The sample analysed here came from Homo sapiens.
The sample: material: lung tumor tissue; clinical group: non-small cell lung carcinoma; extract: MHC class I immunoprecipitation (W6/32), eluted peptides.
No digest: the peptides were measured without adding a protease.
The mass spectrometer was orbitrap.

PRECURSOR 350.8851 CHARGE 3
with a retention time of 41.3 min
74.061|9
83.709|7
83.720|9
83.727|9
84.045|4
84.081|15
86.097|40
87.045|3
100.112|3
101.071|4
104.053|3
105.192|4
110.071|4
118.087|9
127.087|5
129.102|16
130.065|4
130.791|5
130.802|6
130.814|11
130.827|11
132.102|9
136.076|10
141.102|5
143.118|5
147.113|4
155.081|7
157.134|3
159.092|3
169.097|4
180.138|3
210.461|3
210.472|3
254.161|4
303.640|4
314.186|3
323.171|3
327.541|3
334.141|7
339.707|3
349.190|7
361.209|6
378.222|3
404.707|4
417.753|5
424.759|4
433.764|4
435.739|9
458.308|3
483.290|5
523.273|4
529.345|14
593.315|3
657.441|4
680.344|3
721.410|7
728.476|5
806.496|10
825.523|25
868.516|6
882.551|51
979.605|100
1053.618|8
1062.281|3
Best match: APGPAKARVAL, probability 99%
Modifications: none
Formula: C47H83N15O12
Calculated monoisotopic mass: 1049.6346 Da
Error: -1.0 ppm
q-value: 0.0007
Source protein: Claudin-5 (CLDN5, O00501)
Location: 109-119
Protein's organism: Homo sapiens
Neutral mass: 1049.633 Da
Residues whose order the peaks leave open: R8-V9
Interpreted peaks: {"84.081": "K-NH3 immonium", "86.097": "L/I immonium", "127.087": "int. PG-CO", "132.102": "y1", "141.102": "a2", "155.081": "int. PG", "169.097": "b2", "323.171": "b4", "424.759": "b9++", "458.308": "y4", "529.345": "y5", "657.441": "y6", "728.476": "y7", "825.523": "y8", "882.551": "y9", "979.605": "y10"}